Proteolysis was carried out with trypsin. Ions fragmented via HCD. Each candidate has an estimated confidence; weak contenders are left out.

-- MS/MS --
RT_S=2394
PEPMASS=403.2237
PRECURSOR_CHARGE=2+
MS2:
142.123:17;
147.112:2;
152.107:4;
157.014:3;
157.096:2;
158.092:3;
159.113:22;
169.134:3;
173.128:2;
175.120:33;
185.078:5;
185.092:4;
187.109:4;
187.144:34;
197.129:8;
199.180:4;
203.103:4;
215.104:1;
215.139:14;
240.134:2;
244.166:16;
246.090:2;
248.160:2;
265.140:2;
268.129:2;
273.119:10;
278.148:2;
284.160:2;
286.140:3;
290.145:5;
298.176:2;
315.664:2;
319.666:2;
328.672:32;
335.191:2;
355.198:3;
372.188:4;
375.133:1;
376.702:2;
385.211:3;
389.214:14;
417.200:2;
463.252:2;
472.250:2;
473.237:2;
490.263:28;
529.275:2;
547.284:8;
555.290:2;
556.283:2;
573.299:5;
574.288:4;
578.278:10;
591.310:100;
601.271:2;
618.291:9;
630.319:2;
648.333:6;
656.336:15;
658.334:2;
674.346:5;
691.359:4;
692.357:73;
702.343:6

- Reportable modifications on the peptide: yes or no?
  No modification to report.

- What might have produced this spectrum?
  1. ITTTVDR: almost certain

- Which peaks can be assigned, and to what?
  158.092 is y1-NH3, 175.120 is y1, 185.092 is TT-H2O internal, 187.109 is VD-CO internal, 187.144 is a2, 197.129 is b2-H2O, 203.103 is TT internal, 215.104 is VD internal, 215.139 is b2, 273.119 is y2-NH3, 290.145 is y2, 298.176 is b3-H2O, 372.188 is y3-NH3, 389.214 is y3, 417.200 is TTVD internal, 472.250 is y4-H2O, 473.237 is y4-NH3, 490.263 is y4, 573.299 is y5-H2O, 574.288 is y5-NH3, 591.310 is y5, 674.346 is y6-H2O, 692.357 is y6
Further peaks fit a co-eluting peptide: LLDQSTK (2+, m/z 402.73): 147.112 is y1, 248.160 is y2, 335.191 is y3, 463.252 is y4, 578.278 is y5, 691.359 is y6